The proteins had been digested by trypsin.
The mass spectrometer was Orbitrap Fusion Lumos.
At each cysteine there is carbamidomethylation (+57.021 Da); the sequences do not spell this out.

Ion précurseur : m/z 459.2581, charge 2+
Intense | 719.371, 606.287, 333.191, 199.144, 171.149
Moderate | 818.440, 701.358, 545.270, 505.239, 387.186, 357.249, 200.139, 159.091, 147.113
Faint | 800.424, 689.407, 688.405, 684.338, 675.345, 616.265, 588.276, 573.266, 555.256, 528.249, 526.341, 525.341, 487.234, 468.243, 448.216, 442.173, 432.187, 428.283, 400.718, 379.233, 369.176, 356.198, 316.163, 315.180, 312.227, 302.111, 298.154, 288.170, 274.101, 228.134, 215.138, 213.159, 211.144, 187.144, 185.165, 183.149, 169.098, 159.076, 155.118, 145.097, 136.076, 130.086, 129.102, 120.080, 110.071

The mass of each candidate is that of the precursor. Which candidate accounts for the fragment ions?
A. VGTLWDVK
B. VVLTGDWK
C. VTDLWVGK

Select B (VVLTGDWK).

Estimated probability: 99%
Ion assignments:
y_1-18: 129.102
y_1-17: 130.086
y_1: 147.113
internal TG: 159.076
W immonium: 159.091
a_2: 171.149
internal VL-28: 185.165
internal LT-28: 187.144
b_2: 199.144
internal VL: 213.159
internal LT: 215.138
internal TGD: 274.101
internal DW: 302.111
b_3: 312.227
y_2-18: 315.180
y_2-17: 316.163
y_2: 333.191
internal LTGD: 387.186
y_7-18^2+: 400.718
y_3: 448.216
y_4-18: 487.234
y_4: 505.239
y_5-18: 588.276
y_5: 606.287
y_6-18: 701.358
y_6: 719.371
y_7-18: 800.424
y_7: 818.440